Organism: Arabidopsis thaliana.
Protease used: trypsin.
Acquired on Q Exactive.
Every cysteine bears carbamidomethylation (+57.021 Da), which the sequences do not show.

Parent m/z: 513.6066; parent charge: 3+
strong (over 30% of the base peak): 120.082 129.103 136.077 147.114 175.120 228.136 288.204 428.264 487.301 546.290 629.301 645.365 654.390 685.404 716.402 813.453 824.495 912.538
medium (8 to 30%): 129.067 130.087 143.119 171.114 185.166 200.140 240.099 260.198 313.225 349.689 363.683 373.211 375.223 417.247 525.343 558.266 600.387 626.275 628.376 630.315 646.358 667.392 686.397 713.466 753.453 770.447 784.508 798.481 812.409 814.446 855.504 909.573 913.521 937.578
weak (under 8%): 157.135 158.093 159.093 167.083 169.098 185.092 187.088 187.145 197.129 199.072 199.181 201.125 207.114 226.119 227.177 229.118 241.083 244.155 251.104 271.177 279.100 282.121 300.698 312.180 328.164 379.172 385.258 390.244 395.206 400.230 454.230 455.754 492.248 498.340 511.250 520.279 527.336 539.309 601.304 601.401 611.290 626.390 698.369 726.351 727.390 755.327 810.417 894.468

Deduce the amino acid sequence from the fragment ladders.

The precursor appears at m/z 513.6066 with charge 3+; its neutral mass is 1537.798 Da.

From a start of water plus a proton (19.018), the y ions read from the C-terminal end:
y1 175.120: +156.102 = R
y2 288.204: +113.084 = L/I
y3 417.247: +129.043 = E
y4 546.290: +129.043 = E
y5 645.365: +99.075 = V
y6 716.402: +71.037 = A
y7 813.453: +97.051 = P
Last y -> MH+ (whole peptide): 725.35 = a gap, left open

b ladder from the N-terminus, baseline proton = 1.007:
b ion 282.121: +281.114 = a gap, left open
b ion 395.206: +113.085 = L/I
b ion 558.266: +163.060 = Y
b ion 629.301: +71.035 = A
b ion 726.351: +97.050 = P

Putting the steps together: <281.114>LYAPPAVEELR. This is not a full sequence. L is written for L/I.

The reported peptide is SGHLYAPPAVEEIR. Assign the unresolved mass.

Gap 281.114 -> SGH (281.112)
Calculated mass 1537.789 Da; observed 1537.798 Da.

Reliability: near certain, 99%
Ion assignments:
ion	m/z
Imm-Y	136.077
y1-NH3	158.093
y1	175.120
y2-NH3	271.177
b3	282.121
y2	288.204
b7++	363.683
b4	395.206
y3	417.247
y8++	455.754
y4	546.290
b5	558.266
b6-H2O	611.290
b6	629.301
y5	645.365
a7	698.369
y6	716.402
b7	726.351
y7	813.453